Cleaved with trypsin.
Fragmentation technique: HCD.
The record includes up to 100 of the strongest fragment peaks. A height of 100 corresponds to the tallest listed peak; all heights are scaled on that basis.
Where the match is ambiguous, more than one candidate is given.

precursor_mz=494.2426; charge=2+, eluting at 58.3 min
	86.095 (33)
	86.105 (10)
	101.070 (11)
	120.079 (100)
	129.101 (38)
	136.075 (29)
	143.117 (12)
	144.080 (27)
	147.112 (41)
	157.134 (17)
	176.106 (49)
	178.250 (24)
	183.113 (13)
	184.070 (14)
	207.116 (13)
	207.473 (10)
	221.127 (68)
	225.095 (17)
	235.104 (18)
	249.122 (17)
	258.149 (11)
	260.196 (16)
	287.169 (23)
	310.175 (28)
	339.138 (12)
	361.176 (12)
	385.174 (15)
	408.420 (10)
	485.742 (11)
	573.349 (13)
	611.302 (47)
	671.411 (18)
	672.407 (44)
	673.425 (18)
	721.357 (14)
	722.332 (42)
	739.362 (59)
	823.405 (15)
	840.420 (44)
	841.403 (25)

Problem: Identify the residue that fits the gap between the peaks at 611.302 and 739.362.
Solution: The spacing of 128.060 matches glutamine (Q), whose residue mass is 128.059.

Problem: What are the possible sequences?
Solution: FTQSDVYK (very high)

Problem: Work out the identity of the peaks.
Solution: y1 147.112, y2 310.175, y5 611.302, y6 739.362, y7 840.420, b2 249.122, y1-H2O 129.101, y6-H2O 721.357, y6-NH3 722.332, y6-H2O(2+) 361.176, a2 221.127, Q immonium 101.070, F immonium 120.079, Y immonium 136.075